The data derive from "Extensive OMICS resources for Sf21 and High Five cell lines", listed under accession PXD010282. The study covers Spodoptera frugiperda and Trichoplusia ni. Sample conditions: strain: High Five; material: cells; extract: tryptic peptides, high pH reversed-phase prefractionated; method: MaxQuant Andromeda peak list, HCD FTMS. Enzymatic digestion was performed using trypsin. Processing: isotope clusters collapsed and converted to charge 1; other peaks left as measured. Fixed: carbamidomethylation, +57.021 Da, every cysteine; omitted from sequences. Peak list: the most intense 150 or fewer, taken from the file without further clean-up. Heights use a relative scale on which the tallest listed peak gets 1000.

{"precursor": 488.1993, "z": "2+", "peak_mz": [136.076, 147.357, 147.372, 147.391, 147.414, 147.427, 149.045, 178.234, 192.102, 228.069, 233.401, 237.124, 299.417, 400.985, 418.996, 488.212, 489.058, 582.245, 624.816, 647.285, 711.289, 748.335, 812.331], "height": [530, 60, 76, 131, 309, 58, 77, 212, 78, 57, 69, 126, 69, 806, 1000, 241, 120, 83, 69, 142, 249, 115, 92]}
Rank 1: YTEM(ox)EMR 50%; YTEMEM(ox)R 50%
Fragment matches, taking the likeliest candidate:
Y immonium	136.076
a2	237.124
y4	582.245
y5-CH4SO	647.285
y5	711.289
y6	812.331